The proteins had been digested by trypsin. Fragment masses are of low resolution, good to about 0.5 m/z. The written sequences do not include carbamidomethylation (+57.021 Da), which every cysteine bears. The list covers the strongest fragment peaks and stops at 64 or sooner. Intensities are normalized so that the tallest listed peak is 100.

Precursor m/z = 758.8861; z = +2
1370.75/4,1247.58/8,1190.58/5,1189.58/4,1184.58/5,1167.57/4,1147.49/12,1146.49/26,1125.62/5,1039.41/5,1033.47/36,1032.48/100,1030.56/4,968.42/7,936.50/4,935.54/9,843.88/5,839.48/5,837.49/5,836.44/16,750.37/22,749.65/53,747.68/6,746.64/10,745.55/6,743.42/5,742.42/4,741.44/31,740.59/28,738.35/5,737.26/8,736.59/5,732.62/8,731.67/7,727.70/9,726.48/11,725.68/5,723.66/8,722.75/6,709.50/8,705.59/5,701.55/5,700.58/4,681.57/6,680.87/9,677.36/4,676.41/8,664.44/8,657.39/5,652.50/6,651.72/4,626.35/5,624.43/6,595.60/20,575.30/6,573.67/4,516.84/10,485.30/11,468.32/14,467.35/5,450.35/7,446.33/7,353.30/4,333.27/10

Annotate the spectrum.
y9 1032.48, precursor-H2O++ 749.65, y9 iso1 1033.47, y10 1146.49, y7 836.44, b5-NH3 or y8++ 468.32, y10 iso1 1147.49, b5 485.30, y3 333.27, y9++ 516.84, y8 935.54, y12++ 680.87, y11 1247.58, b7-NH3 664.44, y13++ 709.50, y6 676.41, y4 446.33, b7 681.57, y11++ 624.43, y5 575.30, y7 iso1 837.49, b5-H2O 467.35, b11 1184.58, b4-H2O 353.30, b11-NH3 1167.57, y8 iso1 936.50, b13 1370.75, y6 iso1 677.36

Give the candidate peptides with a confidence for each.
VGLTNPVCTEIGEK
P(correct): 0.99
Not ruled out: none close

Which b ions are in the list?
b5, b7, b11 and b13.

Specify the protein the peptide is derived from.
protein-synthesizing GTPase (CGI_10008815, K1PCS4), residues 428 to 441.